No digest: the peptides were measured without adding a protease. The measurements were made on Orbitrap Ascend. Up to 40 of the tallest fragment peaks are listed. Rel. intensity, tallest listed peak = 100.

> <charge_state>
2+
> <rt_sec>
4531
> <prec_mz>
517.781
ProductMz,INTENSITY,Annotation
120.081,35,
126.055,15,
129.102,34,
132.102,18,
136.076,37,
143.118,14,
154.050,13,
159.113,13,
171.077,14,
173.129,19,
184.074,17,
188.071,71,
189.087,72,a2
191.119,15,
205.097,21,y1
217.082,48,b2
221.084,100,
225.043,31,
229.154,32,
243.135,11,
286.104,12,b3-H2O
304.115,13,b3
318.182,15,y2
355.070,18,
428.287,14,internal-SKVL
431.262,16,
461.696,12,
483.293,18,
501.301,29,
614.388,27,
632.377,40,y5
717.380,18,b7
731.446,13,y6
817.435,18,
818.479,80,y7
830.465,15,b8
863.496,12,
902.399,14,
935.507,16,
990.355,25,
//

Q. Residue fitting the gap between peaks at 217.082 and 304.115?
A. The two peaks differ by 87.033; this matches serine (S), residue mass 87.032.

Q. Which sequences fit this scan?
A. SESVSKVLW
P(correct): 0.99

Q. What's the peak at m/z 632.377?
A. At m/z 632.377 the ion is y5, which denotes the last 5 residues (SKVLW), charge 1+.

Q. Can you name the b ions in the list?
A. b2, b3, b7 and b8.

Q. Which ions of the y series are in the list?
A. y1, y2, y5, y6 and y7.